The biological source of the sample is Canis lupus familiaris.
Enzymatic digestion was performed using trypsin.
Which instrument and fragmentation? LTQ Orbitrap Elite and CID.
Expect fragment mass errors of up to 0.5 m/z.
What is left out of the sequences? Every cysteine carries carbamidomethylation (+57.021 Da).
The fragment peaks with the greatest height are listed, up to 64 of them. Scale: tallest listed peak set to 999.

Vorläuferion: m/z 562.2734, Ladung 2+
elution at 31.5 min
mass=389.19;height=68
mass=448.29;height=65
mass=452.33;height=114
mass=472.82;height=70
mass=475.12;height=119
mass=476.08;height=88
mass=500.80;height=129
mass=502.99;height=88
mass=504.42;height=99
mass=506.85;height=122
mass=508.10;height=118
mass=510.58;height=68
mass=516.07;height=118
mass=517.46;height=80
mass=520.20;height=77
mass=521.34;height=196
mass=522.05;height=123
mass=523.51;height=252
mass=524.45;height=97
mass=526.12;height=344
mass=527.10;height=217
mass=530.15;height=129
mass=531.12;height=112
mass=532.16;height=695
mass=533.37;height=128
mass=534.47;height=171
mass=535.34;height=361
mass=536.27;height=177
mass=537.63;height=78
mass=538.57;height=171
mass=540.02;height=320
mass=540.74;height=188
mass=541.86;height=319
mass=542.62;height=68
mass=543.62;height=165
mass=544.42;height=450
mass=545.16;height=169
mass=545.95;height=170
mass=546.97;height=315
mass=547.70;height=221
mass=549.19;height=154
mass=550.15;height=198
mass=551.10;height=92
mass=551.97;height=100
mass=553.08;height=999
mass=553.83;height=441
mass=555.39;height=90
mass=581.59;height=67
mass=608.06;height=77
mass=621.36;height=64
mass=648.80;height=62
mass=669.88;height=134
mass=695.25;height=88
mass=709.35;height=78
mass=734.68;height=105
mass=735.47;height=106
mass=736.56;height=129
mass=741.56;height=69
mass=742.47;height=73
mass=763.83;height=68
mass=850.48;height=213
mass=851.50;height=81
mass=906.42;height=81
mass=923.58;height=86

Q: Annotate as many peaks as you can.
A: y4 (448.29), y5 (535.34), y7 (735.47), y8 (850.48), b3 (389.19), p-H2O^2 (553.08), y8+i (851.50)

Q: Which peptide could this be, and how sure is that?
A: CLDSISATTR, near certain, 98%

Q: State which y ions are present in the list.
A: y4, y5, y7 and y8.